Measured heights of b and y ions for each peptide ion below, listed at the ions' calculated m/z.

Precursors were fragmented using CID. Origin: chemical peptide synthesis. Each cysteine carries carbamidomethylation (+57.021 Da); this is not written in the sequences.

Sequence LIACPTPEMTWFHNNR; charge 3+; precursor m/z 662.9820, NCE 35
202.106 1 y3^2
227.175 46 b2
289.162 2 y2
298.213 20 b3
344.170 2 y5^2
403.205 7 y3
437.209 4 y6^2
458.243 49 b4
487.733 2 y7^2
540.264 10 y4
553.253 9 y8^2
555.296 4 b5
617.775 9 y9^2
656.344 8 b6
666.301 8 y10^2
687.332 10 y5
716.825 15 y11^2
753.396 2 b7
765.351 770 y12^2
792.871 5 b13^2
845.367 200 y13^2
849.892 2 b14^2
873.411 9 y6
880.885 999 y14^2
906.913 2 b15^2
937.427 15 y15^2
974.459 4 y7
1013.479 3 b9
1105.500 1 y8
1114.527 2 b10
1234.542 1 y9
1300.606 1 b11
1331.595 4 y10
1432.643 1 y11
1529.695 1 y12

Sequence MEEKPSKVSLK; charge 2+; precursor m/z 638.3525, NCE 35
260.197 33 y2
261.090 157 b2
308.144 3 b5^2
331.216 3 y6^2
347.229 79 y3
379.742 21 y7^2
390.133 188 b3
443.790 51 y8^2
446.297 48 y4
465.242 1 b8^2
508.311 338 y9^2
508.758 338 b9^2
518.228 54 b4
565.300 96 b10^2
572.832 77 y10^2
574.392 172 y5
615.281 50 b5
661.424 31 y6
702.313 15 b6
758.477 999 y7
830.408 34 b7
886.572 158 y8
929.476 79 b8
1015.615 133 y9
1016.508 121 b9
1129.592 131 b10
1144.657 16 y10

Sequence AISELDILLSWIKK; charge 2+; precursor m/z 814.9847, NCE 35
272.160 22 b3
275.208 44 y2
388.292 27 y3
401.203 54 b4
444.289 10 y7^2
500.831 10 y8^2
514.287 21 b5
558.345 66 y9^2
574.371 110 y4
614.887 57 y10^2
629.314 142 b6
661.403 325 y5
679.408 999 y11^2
722.924 335 y12^2
742.398 152 b7
774.487 384 y6
779.466 75 y13^2
855.482 126 b8
887.571 338 y7
968.566 87 b9
1000.655 215 y8
1055.598 49 b10
1115.682 390 y9
1228.766 142 y10
1241.678 18 b11
1354.762 32 b12
1357.809 38 y11
1444.841 108 y12
1482.857 20 b13

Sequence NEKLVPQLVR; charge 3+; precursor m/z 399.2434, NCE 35
175.119 11 y1
194.139 7 y3^2
243.140 1 b4^2
244.093 25 b2
258.169 1 y4^2
274.187 78 y2
292.674 47 b5^2
306.695 999 y5^2
341.200 53 b6^2
356.229 31 y6^2
372.188 4 b3
387.271 269 y3
405.229 6 b7^2
412.771 9 y7^2
461.771 55 b8^2
476.819 139 y8^2
485.272 27 b4
511.306 4 b9^2
515.330 53 y4
541.340 36 y9^2
584.340 320 b5
612.383 119 y5
681.393 4 b6
711.451 3 y6
809.452 13 b7
824.535 3 y7
922.536 1 b8

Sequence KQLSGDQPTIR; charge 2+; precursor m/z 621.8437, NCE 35
175.119 7 y1
257.161 64 b2
288.203 18 y2
307.685 5 y5^2
315.166 3 b6^2
365.198 3 y6^2
370.245 93 b3
379.196 1 b7^2
389.251 28 y3
393.709 2 y7^2
437.225 29 y8^2
457.277 40 b4
478.246 7 b9^2
486.303 450 y4
493.767 5 y9^2
514.298 20 b5
534.788 4 b10^2
557.796 141 y10^2
614.362 861 y5
629.325 280 b6
729.389 85 y6
757.384 95 b7
786.410 297 y7
854.437 6 b8
873.442 789 y8
955.484 14 b9
986.527 999 y9
1068.568 70 b10
1114.585 450 y10

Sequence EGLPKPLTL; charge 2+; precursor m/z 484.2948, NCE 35
187.071 146 b2
233.150 226 y2
263.155 6 b5^2
286.194 23 y5^2
300.155 355 b3
334.721 506 y6^2
346.234 14 y3
368.224 18 b7^2
391.263 82 y7^2
397.208 45 b4
418.747 422 b8^2
443.286 190 y4
525.303 10 b5
571.381 154 y5
622.356 5 b6
668.434 999 y6
735.440 53 b7
781.518 11 y7
836.488 247 b8
838.540 11 y8

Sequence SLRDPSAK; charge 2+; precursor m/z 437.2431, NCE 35
147.113 8 y1
201.123 5 b2
218.150 11 y2
236.629 1 b4^2
305.182 4 y3
337.185 2 y6^2
357.224 4 b3
364.190 1 b7^2
393.727 3 y7^2
402.235 870 y4
472.251 999 b4
517.262 5 y5
569.304 1 b5
656.336 16 b6
673.363 2 y6
727.373 48 b7

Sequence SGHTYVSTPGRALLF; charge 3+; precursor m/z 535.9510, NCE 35
166.086 59 y1
192.087 1 b4^2
273.619 1 b5^2
279.170 57 y2
282.120 5 b3
310.200 2 y5^2
323.153 7 b6^2
366.669 10 b7^2
383.167 16 b4
387.237 565 y7^2
392.254 13 y3
417.193 153 b8^2
437.761 41 y8^2
463.292 26 y4
465.719 22 b9^2
481.277 87 y9^2
494.230 18 b10^2
530.811 2 y10^2
546.231 3 b5
572.281 18 b11^2
607.799 12 b12^2
612.343 6 y11^2
619.393 8 y5
645.299 25 b6
662.867 9 y12^2
664.341 142 b13^2
676.414 18 y6
720.883 999 b14^2
731.396 4 y13^2
732.331 17 b7
773.467 246 y7
833.379 139 b8
874.515 6 y8
930.432 1 b9
961.547 3 y9
987.453 1 b10
1143.554 1 b11

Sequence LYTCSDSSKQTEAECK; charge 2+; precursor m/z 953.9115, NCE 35
307.143 188 y2
378.202 32 b3
436.186 67 y3
497.237 7 y8^2
507.223 346 y4
584.269 12 y10^2
625.265 20 b5
636.266 195 y5
636.282 195 b11^2
685.299 72 y12^2
736.322 16 b13^2
737.313 349 y6
740.292 152 b6
765.314 319 y13^2
800.843 85 b14^2
815.838 999 y14^2
827.324 57 b7
865.372 248 y7
880.859 64 b15^2
897.369 232 y15^2
914.356 144 b8
993.467 200 y8
1042.451 81 b9
1080.499 331 y9
1167.531 669 y10
1170.510 278 b10
1271.557 104 b11
1282.558 251 y11
1369.590 340 y12
1400.600 494 b12
1471.637 151 b13
1529.621 173 y13
1600.680 403 b14
1630.668 94 y14
1760.710 57 b15

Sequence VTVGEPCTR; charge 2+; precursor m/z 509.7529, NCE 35
175.119 32 y1
201.123 179 b2
267.129 8 y4^2
276.167 22 y2
300.192 124 b3
331.650 7 y5^2
357.213 58 b4
360.161 36 y6^2
409.695 755 y7^2
436.197 30 y3
460.219 190 y8^2
486.256 363 b5
533.250 999 y4
583.309 8 b6
662.293 150 y5
719.314 741 y6
743.339 24 b7
818.383 676 y7
844.387 36 b8
919.430 27 y8

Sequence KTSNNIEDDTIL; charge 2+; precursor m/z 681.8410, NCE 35
230.150 5 b2
245.186 60 y2
317.182 4 b3
346.234 13 y3
394.201 1 b7^2
431.225 15 b4
461.261 18 y4
509.228 1 b9^2
545.268 41 b5
559.752 495 b10^2
576.288 19 y5
616.294 999 b11^2
658.352 224 b6
705.330 81 y6
787.394 80 b7
818.414 15 y7
902.421 43 b8
932.457 10 y8
1017.448 41 b9
1046.500 7 y9
1118.496 457 b10
1133.532 23 y10
1231.580 55 b11
1234.580 13 y11

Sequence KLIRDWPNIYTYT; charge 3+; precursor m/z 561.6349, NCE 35
178.139 1 b3^2
242.186 4 b2
256.189 2 b4^2
283.129 20 y2
355.270 2 b3
384.177 11 y3
406.742 19 b6^2
455.269 15 b7^2
511.371 16 b4
512.290 25 b8^2
547.240 21 y4
568.832 22 b9^2
626.398 15 b5
650.364 44 b10^2
660.324 6 y5
664.817 2 y10^2
700.888 149 b11^2
721.359 7 y11^2
774.367 30 y6
777.901 8 y12^2
782.420 999 b12^2
812.478 9 b6
871.420 1 y7
909.531 2 b7
1023.573 1 b8
1057.499 1 y8
1136.657 1 b9
1172.526 5 y9
1299.721 1 b10
1328.627 1 y10
1400.769 1 b11

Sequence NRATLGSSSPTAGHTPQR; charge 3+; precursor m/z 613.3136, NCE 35
175.119 22 y1
222.122 3 b4^2
251.143 17 y4^2
271.151 50 b2
303.178 21 y2
307.174 17 b6^2
319.672 118 y5^2
342.188 34 b3
348.183 63 y6^2
350.690 23 b7^2
383.701 150 y7^2
394.206 22 b8^2
400.230 672 y3
434.225 65 y8^2
443.236 97 b4
482.752 999 y9^2
486.249 21 b10^2
501.278 497 y4
526.268 198 y10^2
536.773 150 b11^2
556.320 204 b5
569.784 120 y11^2
572.291 78 b12^2
613.300 14 y12^2
613.342 14 b6
638.337 317 y5
641.810 40 y13^2
669.331 383 b14^2
695.358 803 y6
698.352 95 y14^2
700.374 188 b7
719.855 657 b15^2
748.876 90 y15^2
766.395 292 y7
768.382 49 b16^2
784.395 108 y16^2
787.406 289 b8
832.411 223 b17^2
862.445 16 y17^2
867.443 249 y8
874.438 978 b9
964.496 446 y9
971.490 16 b10
1051.528 55 y10
1072.538 77 b11
1138.560 9 y11
1143.575 73 b12
1200.597 144 b13
1225.592 2 y12
1337.656 2 b14
1438.703 4 b15